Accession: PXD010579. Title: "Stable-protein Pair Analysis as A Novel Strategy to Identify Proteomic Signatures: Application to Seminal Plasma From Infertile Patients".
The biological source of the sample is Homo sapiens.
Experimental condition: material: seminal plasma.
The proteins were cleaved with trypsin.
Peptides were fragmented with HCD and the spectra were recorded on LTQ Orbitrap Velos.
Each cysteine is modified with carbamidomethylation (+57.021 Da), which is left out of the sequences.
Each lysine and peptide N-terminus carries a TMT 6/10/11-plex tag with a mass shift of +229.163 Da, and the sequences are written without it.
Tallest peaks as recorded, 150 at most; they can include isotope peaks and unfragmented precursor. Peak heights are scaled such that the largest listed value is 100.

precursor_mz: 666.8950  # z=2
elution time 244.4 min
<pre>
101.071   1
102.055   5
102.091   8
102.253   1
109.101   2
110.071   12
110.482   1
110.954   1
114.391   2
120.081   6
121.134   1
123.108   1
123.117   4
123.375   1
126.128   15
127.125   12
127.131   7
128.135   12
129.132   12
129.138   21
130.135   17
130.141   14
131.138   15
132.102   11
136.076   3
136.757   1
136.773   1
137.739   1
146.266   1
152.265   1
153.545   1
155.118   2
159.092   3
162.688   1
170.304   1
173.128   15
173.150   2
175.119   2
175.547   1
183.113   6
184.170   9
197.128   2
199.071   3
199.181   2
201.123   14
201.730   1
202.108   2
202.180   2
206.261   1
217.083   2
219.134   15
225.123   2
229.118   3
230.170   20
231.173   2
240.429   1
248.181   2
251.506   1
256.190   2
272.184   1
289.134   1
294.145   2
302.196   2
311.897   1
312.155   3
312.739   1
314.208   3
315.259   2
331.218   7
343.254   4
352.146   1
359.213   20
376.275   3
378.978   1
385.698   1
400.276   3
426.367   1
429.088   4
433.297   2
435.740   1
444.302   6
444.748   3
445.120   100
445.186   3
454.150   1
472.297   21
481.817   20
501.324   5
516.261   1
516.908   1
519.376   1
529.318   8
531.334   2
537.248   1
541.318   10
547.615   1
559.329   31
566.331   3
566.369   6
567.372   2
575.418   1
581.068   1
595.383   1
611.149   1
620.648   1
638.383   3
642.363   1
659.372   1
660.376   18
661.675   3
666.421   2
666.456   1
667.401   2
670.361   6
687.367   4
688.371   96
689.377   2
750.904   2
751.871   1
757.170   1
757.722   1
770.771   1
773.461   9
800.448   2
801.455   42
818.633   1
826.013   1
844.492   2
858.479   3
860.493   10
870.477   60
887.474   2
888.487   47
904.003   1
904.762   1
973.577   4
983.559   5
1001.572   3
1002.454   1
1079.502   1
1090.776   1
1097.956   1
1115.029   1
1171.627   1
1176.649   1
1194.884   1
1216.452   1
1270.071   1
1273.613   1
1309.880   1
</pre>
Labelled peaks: 102.055: imm E, 126.128: reporter, 127.125: reporter, 127.131: reporter, 128.135: reporter, 129.132: reporter, 129.138: reporter, 130.135: reporter, 130.141: reporter, 131.138: reporter, 132.102: y1, 199.071: int SE-H2O, 201.123: y2-H2O, 217.083: int SE, 219.134: y2, 230.170: tag ion, 231.173: tag ion isotope, 314.208: y3-H2O, 331.218: a1, 359.213: b1, 444.302: a2, 472.297: b2, 531.334: a3, 541.318: b3-H2O, 559.329: b3, 660.376: a4, 670.361: b4-H2O, 688.371: b4, 689.377: b4 isotope, 773.461: a5, 801.455: b5, 860.493: a6, 870.477: b6-H2O, 888.487: b6, 973.577: a7, 983.559: b7-H2O, 1001.572: b7
Best candidate: ELSELSLLSL (high, 99%)
Modified residues: only the fixed ones
Theoretical neutral mass: 1331.7751 Da
Intensity explained: 62%
Protein: Prostatic acid phosphatase (ACP3, P15309)
Location: 237-246
Organism: Homo sapiens
Observed mass: 1331.775 Da